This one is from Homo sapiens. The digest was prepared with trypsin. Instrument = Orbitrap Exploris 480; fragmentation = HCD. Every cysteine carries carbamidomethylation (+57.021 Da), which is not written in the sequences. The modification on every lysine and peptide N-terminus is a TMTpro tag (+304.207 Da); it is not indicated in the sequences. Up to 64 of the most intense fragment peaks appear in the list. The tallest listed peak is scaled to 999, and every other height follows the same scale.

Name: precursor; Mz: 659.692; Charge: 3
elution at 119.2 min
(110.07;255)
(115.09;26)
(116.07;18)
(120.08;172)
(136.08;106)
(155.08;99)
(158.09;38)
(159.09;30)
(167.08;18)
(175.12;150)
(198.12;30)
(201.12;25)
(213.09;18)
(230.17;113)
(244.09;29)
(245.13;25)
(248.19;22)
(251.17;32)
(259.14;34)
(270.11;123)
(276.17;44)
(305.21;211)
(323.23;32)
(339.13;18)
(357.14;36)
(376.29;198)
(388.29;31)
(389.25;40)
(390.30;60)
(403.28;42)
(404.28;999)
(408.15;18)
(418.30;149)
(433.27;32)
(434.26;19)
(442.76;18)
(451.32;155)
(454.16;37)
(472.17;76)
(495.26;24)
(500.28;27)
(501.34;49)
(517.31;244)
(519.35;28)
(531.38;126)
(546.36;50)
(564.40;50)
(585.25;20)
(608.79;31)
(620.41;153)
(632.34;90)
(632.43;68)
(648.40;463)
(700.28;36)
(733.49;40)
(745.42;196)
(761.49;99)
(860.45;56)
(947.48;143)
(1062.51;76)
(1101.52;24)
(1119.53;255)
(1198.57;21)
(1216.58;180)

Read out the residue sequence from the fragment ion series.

The precursor at m/z 659.692, charge 3+, has a neutral mass of 1976.054 Da.

The y series is read from the C-terminus and starts from water plus a proton (19.018):
y1 175.12: +156.10 = R
y2 276.17: +101.05 = T
y3 389.25: +113.08 = L/I
y4 517.31: +128.06 = Q
y5 632.34: +115.03 = D
y6 745.42: +113.08 = L/I
y7 860.45: +115.03 = D
y8 947.48: +87.03 = S
y9 1062.51: +115.03 = D
y10 1119.53: +57.02 = G
y11 1216.58: +97.05 = P
Subtracting the last y ion from MH+: 760.48 = an unassigned stretch

Stepping through the b ions from the N-terminus, beginning from a proton (1.007):
b1 404.28: +403.27 = V with the terminal +304.21
b2 501.34: +97.06 = P
b3 648.40: +147.06 = F
b4 761.49: +113.09 = L/I

For the matched peptide, VPFLPGDSDLDQLTR, the calculated mass is 1976.054 Da. Caveat: nothing in these steps tells L from I.

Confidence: almost certain, 99%
Peaks accounted for: 120.08 -> imm(F), 155.08 -> internal-PG, 158.09 -> y1-NH3, 175.12 -> y1, 244.09 -> internal-DQ, 245.13 -> internal-PF, 259.14 -> y2-NH3, 270.11 -> internal-PGD, 276.17 -> y2, 305.21 -> whole tag, 357.14 -> internal-PGDS, 376.29 -> a1, 389.25 -> y3, 404.28 -> b1, 472.17 -> internal-PGDSD, 500.28 -> y4-NH3, 501.34 -> b2, 517.31 -> y4, 585.25 -> internal-PGDSDL, 608.79 -> y11++, 620.41 -> a3, 632.34 -> y5, 648.40 -> b3, 733.49 -> a4, 745.42 -> y6, 761.49 -> b4, 860.45 -> y7, 947.48 -> y8, 1062.51 -> y9, 1101.52 -> y10-H2O, 1119.53 -> y10, 1198.57 -> y11-H2O, 1216.58 -> y11